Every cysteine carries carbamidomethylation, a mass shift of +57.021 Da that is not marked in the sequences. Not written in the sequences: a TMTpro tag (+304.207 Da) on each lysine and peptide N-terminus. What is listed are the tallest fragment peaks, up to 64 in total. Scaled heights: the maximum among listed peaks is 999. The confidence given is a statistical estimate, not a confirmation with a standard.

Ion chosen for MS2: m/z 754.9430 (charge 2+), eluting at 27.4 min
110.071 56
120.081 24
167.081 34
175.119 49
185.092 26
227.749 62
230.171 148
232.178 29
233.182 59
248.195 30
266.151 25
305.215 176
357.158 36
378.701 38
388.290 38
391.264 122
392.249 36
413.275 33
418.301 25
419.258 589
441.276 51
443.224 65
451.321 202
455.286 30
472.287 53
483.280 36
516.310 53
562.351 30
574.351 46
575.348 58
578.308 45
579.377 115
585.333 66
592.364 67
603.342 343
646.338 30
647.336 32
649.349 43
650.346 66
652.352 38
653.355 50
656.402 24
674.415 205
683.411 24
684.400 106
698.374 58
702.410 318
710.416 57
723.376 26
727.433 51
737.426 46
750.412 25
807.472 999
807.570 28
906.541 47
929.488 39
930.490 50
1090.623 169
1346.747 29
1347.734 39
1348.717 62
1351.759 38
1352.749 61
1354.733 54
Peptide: NPSVPMQK
Conf.: high
Mods: only the fixed ones; Elemental formula: C54[13C]14H115N13[15N]4O18S; Monoisotopic mass: 1507.8678 Da; Precursor error: +2.4 ppm; Matched intensity: 66%; Bonds covered: 7 of 7; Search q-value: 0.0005; From protein: Glycylpeptide N-tetradecanoyltransferase 2 (NMT2, O60551); Protein positions: 83-90; Organism: Homo sapiens; Precursor neutral mass: 1507.871 Da
Peak assignments:
| m/z | ion |
|---|---|
| 167.081 | int PS-H2O |
| 185.092 | int PS |
| 305.215 | intact tag |
| 357.158 | int PMQ |
| 391.264 | a1 |
| 419.258 | b1 |
| 451.321 | y1 |
| 516.310 | b2 |
| 562.351 | y2-NH3 |
| 575.348 | a3 |
| 579.377 | y2 |
| 585.333 | b3-H2O |
| 603.342 | b3 |
| 674.415 | a4 |
| 684.400 | b4-H2O |
| 702.410 | b4 |
| 710.416 | y3 |
| 807.472 | y4 |
| 906.541 | y5 |
| 1090.623 | y7 |

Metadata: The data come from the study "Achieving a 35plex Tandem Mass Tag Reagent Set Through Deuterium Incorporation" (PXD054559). Sample source (organism): Homo sapiens. Conditions of this sample: material: cells. The protease here was trypsin. Fragment ions were generated by HCD.